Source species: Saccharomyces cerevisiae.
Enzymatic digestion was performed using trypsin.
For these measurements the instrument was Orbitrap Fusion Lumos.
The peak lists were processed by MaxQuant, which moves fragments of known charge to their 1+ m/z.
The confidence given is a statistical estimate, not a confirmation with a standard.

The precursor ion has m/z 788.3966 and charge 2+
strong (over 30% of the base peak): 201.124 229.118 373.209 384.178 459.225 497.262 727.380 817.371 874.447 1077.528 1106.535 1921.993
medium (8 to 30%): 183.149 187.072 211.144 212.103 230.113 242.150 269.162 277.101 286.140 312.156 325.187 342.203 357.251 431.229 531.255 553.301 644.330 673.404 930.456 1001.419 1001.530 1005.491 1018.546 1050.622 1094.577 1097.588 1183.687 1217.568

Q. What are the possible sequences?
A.
1) DLLQTMFPVDFIH | almost certain, 99%

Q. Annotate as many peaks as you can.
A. 727.380 is y6, 229.118 is b2, 201.124 is a2, 1106.535 is y9, 459.225 is FPVD internal, 874.447 is y7, 342.203 is b3, 312.156 is PVD internal, 1005.491 is y8, 1217.568 is y10-NH3, 531.255 is y4, 269.162 is y2, 553.301 is b5-H2O

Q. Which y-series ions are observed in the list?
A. y2, y4, y6, y7, y8 and y9.

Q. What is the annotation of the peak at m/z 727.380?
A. The identity of the m/z 727.380 peak is y6: the last 6 residues (PVDFIH), charge 1+.

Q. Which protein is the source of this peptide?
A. Acetyl-CoA carboxylase (ACC1, Q00955), residues 613 to 625.